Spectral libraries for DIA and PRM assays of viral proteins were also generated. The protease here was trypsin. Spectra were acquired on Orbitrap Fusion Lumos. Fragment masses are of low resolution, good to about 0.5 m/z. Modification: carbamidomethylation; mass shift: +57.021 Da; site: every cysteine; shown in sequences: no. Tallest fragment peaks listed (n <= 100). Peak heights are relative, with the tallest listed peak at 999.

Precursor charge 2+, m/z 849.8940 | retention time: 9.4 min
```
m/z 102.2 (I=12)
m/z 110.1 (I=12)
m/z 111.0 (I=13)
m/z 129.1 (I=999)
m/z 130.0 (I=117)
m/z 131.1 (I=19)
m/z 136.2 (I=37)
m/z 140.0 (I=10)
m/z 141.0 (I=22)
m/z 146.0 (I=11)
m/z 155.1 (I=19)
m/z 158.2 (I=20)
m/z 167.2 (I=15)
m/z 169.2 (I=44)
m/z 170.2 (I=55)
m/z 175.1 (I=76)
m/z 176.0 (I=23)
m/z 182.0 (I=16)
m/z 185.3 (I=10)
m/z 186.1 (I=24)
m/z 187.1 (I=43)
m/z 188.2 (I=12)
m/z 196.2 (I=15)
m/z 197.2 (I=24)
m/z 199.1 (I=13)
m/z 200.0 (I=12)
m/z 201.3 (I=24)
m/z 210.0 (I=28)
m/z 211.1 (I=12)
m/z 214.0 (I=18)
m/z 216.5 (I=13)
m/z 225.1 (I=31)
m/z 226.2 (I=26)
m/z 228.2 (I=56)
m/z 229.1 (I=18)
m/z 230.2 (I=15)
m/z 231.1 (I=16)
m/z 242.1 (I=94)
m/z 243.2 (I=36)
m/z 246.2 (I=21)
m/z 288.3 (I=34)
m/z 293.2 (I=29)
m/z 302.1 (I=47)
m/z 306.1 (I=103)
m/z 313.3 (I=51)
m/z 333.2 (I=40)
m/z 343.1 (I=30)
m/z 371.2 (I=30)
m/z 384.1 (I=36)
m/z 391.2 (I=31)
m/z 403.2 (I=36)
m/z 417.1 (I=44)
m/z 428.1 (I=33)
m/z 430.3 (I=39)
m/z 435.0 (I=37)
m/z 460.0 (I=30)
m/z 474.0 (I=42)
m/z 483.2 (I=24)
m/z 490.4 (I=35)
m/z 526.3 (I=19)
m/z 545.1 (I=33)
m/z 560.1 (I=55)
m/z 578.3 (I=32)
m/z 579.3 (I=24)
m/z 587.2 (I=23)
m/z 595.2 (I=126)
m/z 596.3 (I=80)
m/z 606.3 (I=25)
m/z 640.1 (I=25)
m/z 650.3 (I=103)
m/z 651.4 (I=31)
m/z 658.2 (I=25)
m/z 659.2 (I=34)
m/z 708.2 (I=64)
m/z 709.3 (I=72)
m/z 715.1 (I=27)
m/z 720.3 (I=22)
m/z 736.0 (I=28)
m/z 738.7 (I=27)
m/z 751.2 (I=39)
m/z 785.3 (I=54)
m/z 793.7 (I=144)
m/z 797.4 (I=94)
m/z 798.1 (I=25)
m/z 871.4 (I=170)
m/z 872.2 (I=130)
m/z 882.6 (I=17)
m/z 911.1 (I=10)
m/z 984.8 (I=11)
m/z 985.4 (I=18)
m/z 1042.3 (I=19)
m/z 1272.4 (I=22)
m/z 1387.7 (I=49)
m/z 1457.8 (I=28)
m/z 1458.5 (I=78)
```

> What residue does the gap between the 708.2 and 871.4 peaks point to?
A difference of 163.2 is observed; it matches tyrosine (Y), residue mass 163.1.

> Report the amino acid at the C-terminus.
Arginine, symbol R.

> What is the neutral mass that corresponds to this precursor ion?
The value is 1697.773 Da, the product of (m/z − 1.00728) and 2.

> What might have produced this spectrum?
LKADDDGIYLCEMR
Probability correct: 0.99

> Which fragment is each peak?
| m/z | ion |
|---|---|
| 136.2 | imm Y |
| 175.1 | y1 |
| 225.1 | b2-NH3 |
| 242.1 | b2 |
| 306.1 | y2 |
| 313.3 | b3 |
| 417.1 | y3-H2O |
| 428.1 | b4 |
| 595.2 | y4 |
| 658.2 | b6 |
| 708.2 | y5 |
| 793.7 | y13++ |
| 871.4 | y6 |